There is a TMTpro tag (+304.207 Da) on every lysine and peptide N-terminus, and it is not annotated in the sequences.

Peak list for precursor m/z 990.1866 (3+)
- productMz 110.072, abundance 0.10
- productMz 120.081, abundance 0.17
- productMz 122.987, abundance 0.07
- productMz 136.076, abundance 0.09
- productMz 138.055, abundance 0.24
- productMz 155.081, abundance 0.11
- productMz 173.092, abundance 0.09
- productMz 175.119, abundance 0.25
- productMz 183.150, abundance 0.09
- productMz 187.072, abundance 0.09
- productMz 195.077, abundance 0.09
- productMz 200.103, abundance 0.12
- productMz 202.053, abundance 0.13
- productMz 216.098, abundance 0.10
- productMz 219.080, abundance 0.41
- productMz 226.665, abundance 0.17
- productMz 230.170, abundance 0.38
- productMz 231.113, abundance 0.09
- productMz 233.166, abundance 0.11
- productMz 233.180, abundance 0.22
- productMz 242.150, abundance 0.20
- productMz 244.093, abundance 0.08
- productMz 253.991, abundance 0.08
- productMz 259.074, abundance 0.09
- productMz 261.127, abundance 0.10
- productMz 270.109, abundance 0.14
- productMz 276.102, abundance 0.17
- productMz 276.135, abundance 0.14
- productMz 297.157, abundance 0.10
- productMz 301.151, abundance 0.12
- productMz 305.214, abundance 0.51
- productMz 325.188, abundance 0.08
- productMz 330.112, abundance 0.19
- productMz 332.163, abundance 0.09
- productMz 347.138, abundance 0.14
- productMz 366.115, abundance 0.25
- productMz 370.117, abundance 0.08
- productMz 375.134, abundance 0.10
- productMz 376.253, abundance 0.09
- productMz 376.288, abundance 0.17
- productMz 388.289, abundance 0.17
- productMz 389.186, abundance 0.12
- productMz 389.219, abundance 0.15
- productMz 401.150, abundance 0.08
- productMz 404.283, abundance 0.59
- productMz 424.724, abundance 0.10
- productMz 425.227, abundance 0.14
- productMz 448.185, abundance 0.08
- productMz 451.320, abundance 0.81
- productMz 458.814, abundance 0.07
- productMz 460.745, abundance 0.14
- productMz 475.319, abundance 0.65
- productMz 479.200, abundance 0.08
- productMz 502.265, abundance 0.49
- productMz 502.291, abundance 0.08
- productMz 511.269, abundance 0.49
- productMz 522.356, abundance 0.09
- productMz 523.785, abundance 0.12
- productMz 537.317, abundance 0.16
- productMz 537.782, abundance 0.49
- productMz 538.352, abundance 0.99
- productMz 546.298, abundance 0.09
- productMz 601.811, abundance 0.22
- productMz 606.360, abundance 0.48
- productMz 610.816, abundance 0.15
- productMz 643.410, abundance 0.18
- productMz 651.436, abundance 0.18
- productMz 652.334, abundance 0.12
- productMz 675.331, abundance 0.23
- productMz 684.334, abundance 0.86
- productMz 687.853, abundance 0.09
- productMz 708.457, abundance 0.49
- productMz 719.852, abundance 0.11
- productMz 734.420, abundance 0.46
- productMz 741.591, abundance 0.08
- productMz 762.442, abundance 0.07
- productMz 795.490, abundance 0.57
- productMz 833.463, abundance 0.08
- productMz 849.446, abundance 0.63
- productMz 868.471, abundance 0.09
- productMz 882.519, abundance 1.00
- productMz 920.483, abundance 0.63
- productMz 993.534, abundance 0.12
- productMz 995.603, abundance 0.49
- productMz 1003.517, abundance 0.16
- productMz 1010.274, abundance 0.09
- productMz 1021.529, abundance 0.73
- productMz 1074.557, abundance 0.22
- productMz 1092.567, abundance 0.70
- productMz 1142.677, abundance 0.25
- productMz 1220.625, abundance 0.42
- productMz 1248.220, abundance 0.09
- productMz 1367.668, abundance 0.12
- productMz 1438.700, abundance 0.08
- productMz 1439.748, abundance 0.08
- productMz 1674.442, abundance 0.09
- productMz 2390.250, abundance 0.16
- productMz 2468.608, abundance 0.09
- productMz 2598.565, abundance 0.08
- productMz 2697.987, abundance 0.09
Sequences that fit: {"VAMQDATAQM[Oxidation]AM[Oxidation]LQFISSGLSK": "firm"}
Formula: C115[13C]14H216N28[15N]4O40S3
Mass error: +0.5 ppm
Cleavages seen: 19 of 21
Source protein: Aconitate hydratase, mitochondrial (ACO2, Q99798)
Residues: 96-117
Measured neutral mass: 2967.538 Da
What each peak is: 882.519 y6+; 538.352 y2+; 451.320 y1+; 1021.529 b7+; 1092.567 b8+; 475.319 b2+; 849.446 b5+; 920.483 b6+; 404.283 b1+; 795.490 y5+; 305.214 intact tag; 995.603 y7+; 708.457 y4+; 606.360 b3+; 734.420 b4+; 1220.625 b9+; 219.080 int. M[Oxidation]A; 1142.677 y8+; 366.115 int. M[Oxidation]AM[Oxidation]; 1074.557 b8-H2O+; 242.150 int. LQ; 651.436 y3+; 276.102 int. QM[Oxidation]; 120.081 imm(F); 376.288 a1+; 1003.517 b7-H2O+; 389.219 int. LQF; 276.135 int. QF; 347.138 int. AQM[Oxidation]; 200.103 int. AQ; 993.534 a7+; 301.151 int. TAQ; 1367.668 b10+; 389.186 int. M[Oxidation]LQ; 155.081 int. AT-H2O; 261.127 int. M[Oxidation]L; 216.098 int. QD-CO; 375.134 int. MQD; 332.163 int. AM[Oxidation]L; 187.072 int. DA; 173.092 int. AT; 479.200 int. M[Oxidation]AM[Oxidation]L; 1438.700 b11+; 448.185 int. TAQM[Oxidation]; 244.093 int. QD

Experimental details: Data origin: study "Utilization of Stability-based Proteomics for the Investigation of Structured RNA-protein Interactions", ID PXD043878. The sample was taken from Homo sapiens. The sample: strain: LNCaP; material: nuclear lysate. The protease here was trypsin. Instrument used: Orbitrap Exploris 480. Fragmentation used: HCD.